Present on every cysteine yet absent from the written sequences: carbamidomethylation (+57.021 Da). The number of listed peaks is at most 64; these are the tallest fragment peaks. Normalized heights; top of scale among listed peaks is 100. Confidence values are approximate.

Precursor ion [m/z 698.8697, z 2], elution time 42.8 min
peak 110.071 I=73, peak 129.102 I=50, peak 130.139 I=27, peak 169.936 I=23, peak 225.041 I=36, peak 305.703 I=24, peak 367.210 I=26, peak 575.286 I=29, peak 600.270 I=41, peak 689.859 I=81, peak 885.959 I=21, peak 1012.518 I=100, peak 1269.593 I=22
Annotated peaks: 1012.518 -> b9, 689.859 -> p-H2O++, 110.071 -> immonium H, 129.102 -> y1-H2O, 600.270 -> b6, 575.286 -> b10++, 367.210 -> y3-H2O
Best candidate: AAARDDIWLHTK, fairly high
Chemical formula: C62H97N19O18; Calculated mass: 1395.7259 Da; Share of listed intensity explained: 72%; Bonds covered: 3 of 11; Protein match: Rqc2 homolog RqcH (rqcH, A0ABN3Z9R2); Location: 477-488; Organism: Bacillus atrophaeus; Observed mass: 1395.725 Da; Stretches of unproven order: A1-D6, I7-L9, T11-K12

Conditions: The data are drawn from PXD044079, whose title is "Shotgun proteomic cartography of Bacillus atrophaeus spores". Species of origin: Bacillus atrophaeus ATCC 9372. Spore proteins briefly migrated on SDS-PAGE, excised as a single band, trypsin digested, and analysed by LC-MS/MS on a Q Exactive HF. Sample details: strain: ATCC 9372; material: spores; extract: SDS-PAGE single band, trypsin digest. The enzyme used for digestion was trypsin. Instrument = Q Exactive HF.